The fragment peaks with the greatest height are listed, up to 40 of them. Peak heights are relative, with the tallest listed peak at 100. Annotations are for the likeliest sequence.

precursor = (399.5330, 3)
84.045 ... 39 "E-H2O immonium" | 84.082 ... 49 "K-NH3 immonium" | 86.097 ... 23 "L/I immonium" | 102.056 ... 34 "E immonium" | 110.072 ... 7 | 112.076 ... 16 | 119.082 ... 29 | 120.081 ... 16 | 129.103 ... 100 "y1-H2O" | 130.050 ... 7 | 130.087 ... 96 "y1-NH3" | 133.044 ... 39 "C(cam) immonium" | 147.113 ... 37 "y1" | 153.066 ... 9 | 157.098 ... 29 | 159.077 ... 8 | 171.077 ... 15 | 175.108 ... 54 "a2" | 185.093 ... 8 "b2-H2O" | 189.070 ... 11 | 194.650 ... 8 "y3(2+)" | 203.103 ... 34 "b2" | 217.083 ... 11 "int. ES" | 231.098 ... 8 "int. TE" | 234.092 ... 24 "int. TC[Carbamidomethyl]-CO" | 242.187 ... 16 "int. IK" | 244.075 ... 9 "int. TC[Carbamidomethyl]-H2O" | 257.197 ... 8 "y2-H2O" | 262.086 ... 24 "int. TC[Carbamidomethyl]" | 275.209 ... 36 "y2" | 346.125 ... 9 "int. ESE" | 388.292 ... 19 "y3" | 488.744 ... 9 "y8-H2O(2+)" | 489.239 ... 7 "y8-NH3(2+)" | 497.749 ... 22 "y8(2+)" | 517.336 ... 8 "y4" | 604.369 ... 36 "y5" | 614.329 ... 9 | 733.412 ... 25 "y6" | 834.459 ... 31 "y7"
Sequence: TTC[Carbamidomethyl]TESEIKK - very high, 99%
Mods: carbamidomethylation on C3
Formula: C48H85N13O20S
Theoretical neutral mass: 1195.5755 Da
Precursor mass error: +1.4 ppm
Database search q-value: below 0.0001
Organism: Gibberella zeae
Order not fixed by the main ion series: none

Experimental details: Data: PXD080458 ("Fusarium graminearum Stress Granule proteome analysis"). The material is from Fusarium graminearum. Sample details: extract: stress granule-enriched fraction. Digestion protease: trypsin. Source instrument: Q Exactive.